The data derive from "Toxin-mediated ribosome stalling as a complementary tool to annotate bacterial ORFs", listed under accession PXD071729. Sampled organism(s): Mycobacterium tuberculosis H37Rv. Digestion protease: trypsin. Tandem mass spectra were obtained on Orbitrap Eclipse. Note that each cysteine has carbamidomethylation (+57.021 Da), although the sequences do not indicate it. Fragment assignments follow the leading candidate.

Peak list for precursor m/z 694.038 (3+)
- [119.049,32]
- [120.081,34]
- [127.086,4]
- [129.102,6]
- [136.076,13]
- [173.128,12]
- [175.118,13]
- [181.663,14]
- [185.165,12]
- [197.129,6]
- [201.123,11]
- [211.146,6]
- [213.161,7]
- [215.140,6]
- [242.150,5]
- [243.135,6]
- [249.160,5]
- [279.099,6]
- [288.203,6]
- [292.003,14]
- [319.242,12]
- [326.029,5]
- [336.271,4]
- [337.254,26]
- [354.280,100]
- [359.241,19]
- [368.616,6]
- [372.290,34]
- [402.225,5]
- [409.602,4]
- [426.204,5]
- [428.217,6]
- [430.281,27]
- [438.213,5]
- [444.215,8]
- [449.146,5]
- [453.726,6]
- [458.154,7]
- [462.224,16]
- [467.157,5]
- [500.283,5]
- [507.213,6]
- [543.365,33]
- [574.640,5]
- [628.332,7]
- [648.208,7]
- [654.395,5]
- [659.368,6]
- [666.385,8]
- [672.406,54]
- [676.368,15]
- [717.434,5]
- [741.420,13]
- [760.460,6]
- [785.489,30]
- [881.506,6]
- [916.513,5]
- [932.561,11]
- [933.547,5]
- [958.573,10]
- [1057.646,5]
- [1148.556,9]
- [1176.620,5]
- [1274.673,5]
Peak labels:
y1 +R	175.118
y2 +I	288.203
y3 +A	359.241
y4 +A	430.281
y5 +L	543.365
y6 +E	672.406
y7 +L	785.489
y8 +F	932.561
y10 +DE	1176.620
b2 +SL	201.123
b6	628.332
b7 +I	741.420
b10 +YDE	1148.556
y6-H2O	654.395
a2	173.128
internal-IQAD	428.217
internal-DIYD	507.213
immonium F	120.081
immonium Y	136.076
Candidates, best first: {"SLIQADIYDEFLELAAIR": "secure"}
Theoretical neutral mass: 2079.0888 Da
Matched intensity: 40%
Cleavages seen: 12 of 17
Protein match: Probable aldehyde dehydrogenase (Rv0458, P9WNY1)
Location: 308-325
Organism: Mycobacterium tuberculosis